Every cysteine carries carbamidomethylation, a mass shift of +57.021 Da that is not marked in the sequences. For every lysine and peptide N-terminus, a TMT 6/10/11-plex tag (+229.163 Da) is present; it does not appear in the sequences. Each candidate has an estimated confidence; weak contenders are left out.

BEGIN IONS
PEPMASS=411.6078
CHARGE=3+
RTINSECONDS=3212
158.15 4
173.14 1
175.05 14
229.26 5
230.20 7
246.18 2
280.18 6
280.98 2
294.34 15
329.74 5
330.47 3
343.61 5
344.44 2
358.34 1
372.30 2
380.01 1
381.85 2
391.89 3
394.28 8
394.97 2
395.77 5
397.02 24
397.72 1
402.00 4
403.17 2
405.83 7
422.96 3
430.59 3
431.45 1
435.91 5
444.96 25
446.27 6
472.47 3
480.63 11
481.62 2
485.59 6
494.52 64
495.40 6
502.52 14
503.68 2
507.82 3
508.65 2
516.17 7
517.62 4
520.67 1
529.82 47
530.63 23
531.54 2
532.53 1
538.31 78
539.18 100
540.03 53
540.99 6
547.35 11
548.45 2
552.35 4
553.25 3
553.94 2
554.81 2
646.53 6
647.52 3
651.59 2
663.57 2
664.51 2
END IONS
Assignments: 494.52 [b5(2+)], 529.82 [b6(2+)], 444.96 [b4(2+)], 294.34 [b1(2+)], 175.05 [y1], 547.35 [y5], 394.28 [b3(2+)], 446.27 [y4], 646.53 [y6], 647.52 [y6 iso1], 548.45 [y5 iso1]
Proposed peptides:
1. KVTTVAR 99%
Mods: only the fixed ones; Formula: C49[13C]8H103N13[15N]2O14; Precursor error: -0.2 ppm; Share of listed intensity explained: 31%; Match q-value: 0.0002; Residues whose order the peaks leave open: none

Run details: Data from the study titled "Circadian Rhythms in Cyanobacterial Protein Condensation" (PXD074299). The sample material stems from Synechococcus elongatus PCC 7942 = FACHB-805. Pellet and supernatant proteins chloroform-methanol extracted, trypsin digested, TMT labelled and fractionated; nano C18 Reprosil column, 180 min ACN gradient, Orbitrap Fusion Lumos DDA top20 HCD. Conditions of this sample: strain: PCC 7942; time: dusk; extract: insoluble pellet fraction. The peptides come from proteins digested with trypsin. Setup: Orbitrap Fusion Lumos, CID. Low-resolution MS/MS; allow 0.5 m/z on fragment masses.